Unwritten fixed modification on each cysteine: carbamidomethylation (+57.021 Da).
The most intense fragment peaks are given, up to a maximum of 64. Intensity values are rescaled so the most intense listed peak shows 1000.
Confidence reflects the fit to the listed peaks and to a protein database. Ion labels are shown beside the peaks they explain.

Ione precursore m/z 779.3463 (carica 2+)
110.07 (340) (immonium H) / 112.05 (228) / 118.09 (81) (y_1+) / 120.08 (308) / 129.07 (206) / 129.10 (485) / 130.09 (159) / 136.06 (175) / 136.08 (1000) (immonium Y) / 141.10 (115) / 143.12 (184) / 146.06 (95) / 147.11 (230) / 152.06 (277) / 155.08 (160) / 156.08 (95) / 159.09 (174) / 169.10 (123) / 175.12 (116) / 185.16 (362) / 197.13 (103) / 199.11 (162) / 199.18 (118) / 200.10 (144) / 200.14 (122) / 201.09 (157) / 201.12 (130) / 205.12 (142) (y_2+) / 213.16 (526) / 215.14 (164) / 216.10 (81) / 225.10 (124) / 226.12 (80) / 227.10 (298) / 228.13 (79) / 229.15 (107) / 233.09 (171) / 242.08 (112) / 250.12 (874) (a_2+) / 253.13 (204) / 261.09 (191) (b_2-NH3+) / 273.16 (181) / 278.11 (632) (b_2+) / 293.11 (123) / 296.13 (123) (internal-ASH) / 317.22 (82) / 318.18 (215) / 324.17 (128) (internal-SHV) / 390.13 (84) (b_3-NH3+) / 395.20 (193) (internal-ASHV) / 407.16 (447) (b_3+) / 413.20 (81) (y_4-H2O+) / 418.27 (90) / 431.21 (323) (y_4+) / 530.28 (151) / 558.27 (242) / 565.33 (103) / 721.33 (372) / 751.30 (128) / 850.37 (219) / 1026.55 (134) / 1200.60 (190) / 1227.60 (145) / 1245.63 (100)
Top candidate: NYEYYASHVPESV (confidence 0.99)
Mods: none; Formula: C71H96N16O24; Theoretical neutral mass: 1556.6783 Da; Explained intensity: 34%; Bonds covered: 5 of 12; Source protein: 3'(2'),5'-bisphosphate nucleotidase 1 (Bpnt1, Q9Z0S1); Position in protein: 290-302; Species: Mus musculus; Precursor neutral mass: 1556.678 Da; Cleavage: one end was not made by the enzyme

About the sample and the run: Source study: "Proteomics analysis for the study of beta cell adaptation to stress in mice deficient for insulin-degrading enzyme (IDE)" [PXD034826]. The sample comes from Mus musculus. The sample: strain: NOD; material: pancreatic islets. The peptides come from proteins digested with trypsin. Instrument used: timsTOF. Where isotope peaks gave a fragment's charge, it was converted to its singly charged m/z.